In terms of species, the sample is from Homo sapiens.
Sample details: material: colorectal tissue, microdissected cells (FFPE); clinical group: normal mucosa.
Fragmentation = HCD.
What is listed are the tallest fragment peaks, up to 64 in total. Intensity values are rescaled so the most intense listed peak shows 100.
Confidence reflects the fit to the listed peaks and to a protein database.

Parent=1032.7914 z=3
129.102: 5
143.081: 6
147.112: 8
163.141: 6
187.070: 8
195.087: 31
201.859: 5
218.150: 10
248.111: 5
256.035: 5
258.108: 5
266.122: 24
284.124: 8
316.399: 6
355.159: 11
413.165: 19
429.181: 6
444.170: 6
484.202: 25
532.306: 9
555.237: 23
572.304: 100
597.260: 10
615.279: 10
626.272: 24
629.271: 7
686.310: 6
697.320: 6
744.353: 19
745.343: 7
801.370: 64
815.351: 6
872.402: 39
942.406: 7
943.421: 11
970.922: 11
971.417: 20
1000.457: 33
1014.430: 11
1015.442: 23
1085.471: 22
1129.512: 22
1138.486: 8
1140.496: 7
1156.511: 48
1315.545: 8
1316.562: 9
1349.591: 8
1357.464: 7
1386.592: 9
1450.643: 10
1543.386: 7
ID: AAEAGAASGEQAAAPGEEAAAGEEGAAGGDPQEAK
Match confidence: strong
Other contenders: none
Modifications: none; Molecular formula: C124H194N38O55; Theoretical neutral mass: 3095.3552 Da; Matched intensity: 68%; Cleavages seen: 16 of 34; From protein: Myristoylated alanine-rich C-kinase substrate (MARCKS, P29966); Residues: 204-238; Measured neutral mass: 3095.352 Da; Order not fixed by the main ion series: E3-G9, P15-A20, A21-E23, G25-A26, G29-D30, P31-E33
Peak identities:
| m/z | ion |
|---|---|
| 147.112 | y(1)+ |
| 218.150 | y(2)+ |
| 572.304 | y(5)+ |
| 744.353 | y(7)+ |
| 801.370 | y(8)+ |
| 872.402 | y(9)+ |
| 1000.457 | y(11)+ |
| 1129.512 | y(12)+ |
| 1386.592 | y(15)+ |
| 970.922 | y(21)++ |
| 143.081 | b(2)+ |
| 686.310 | b(9)+ |
| 815.351 | b(10)+ |
| 943.421 | b(11)+ |
| 1014.430 | b(12)+ |
| 1085.471 | b(13)+ |
| 1156.511 | b(14)+ |
| 129.102 | y(1)-H2O+ |
| 187.070 | internal-GE |
| 258.108 | internal-EQ |
| 284.124 | internal-PGE |
| 355.159 | internal-PQE |
| 413.165 | internal-PGEE |
| 484.202 | internal-PGEEA |
| 555.237 | internal-PGEEAA |
| 971.417 | y(21)++ isotope |